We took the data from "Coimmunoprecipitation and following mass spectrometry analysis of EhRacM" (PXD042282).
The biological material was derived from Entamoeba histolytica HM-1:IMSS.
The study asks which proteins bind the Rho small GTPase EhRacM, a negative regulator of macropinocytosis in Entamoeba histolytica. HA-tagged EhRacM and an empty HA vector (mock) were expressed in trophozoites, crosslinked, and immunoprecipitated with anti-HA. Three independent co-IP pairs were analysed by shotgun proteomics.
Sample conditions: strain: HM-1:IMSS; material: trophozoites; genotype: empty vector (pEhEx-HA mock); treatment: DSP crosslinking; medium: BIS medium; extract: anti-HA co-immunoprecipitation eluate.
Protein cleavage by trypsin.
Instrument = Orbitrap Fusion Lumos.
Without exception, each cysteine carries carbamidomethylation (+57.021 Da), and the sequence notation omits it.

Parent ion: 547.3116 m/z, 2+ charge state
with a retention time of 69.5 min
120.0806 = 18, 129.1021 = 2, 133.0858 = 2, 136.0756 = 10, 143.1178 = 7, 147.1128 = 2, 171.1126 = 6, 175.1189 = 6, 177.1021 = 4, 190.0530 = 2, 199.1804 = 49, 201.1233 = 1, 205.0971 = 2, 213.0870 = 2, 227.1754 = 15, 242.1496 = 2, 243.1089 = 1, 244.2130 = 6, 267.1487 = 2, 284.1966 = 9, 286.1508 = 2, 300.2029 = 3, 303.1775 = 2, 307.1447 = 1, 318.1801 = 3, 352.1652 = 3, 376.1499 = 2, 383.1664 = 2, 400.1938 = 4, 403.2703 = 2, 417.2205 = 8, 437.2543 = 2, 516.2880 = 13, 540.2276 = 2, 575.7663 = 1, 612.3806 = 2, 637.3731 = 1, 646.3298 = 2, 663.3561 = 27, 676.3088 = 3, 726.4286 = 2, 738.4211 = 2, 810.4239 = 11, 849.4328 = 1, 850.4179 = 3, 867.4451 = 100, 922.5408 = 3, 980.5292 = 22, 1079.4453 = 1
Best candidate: ILGFFVNQR
Assignment confidence: confident
Mods: none | Molecular formula: C52H80N14O12 | Calculated monoisotopic mass: 1092.6080 Da | Precursor error: +0.6 ppm | Explained intensity: 84% | Bond coverage: 8 of 8 | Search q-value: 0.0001 | Protein: EF-hand calcium-binding domain containing protein (EHI_197510, C4LVG7) | Taxon: Entamoeba histolytica | Neutral mass: 1092.609 Da | Residues the ladder does not order: none
Identified fragments:
120.0806 = 18 <Imm-F>, 129.1021 = 2 <?>, 133.0858 = 2 <?>, 136.0756 = 10 <?>, 143.1178 = 7 <int. LG-28>, 147.1128 = 2 <?>, 171.1126 = 6 <int. LG>, 175.1189 = 6 <y1>, 177.1021 = 4 <int. GF-28>, 190.0530 = 2 <?>, 199.1804 = 49 <a2>, 201.1233 = 1 <?>, 205.0971 = 2 <int. GF>, 213.0870 = 2 <?>, 227.1754 = 15 <b2>, 242.1496 = 2 <?>, 243.1089 = 1 <int. NQ>, 244.2130 = 6 <?>, 267.1487 = 2 <?>, 284.1966 = 9 <b3>, 286.1508 = 2 <y2-17>, 300.2029 = 3 <?>, 303.1775 = 2 <y2>, 307.1447 = 1 <?>, 318.1801 = 3 <int. LGF>, 352.1652 = 3 <int. GFF>, 376.1499 = 2 <?>, 383.1664 = 2 <?>, 400.1938 = 4 <y3-17>, 403.2703 = 2 <?>, 417.2205 = 8 <y3>, 437.2543 = 2 <?>, 516.2880 = 13 <y4>, 540.2276 = 2 <?>, 575.7663 = 1 <?>, 612.3806 = 2 <?>, 637.3731 = 1 <?>, 646.3298 = 2 <y5-17>, 663.3561 = 27 <y5>, 676.3088 = 3 <?>, 726.4286 = 2 <?>, 738.4211 = 2 <?>, 810.4239 = 11 <y6>, 849.4328 = 1 <?>, 850.4179 = 3 <y7-17>, 867.4451 = 100 <y7>, 922.5408 = 3 <?>, 980.5292 = 22 <y8>, 1079.4453 = 1 <?>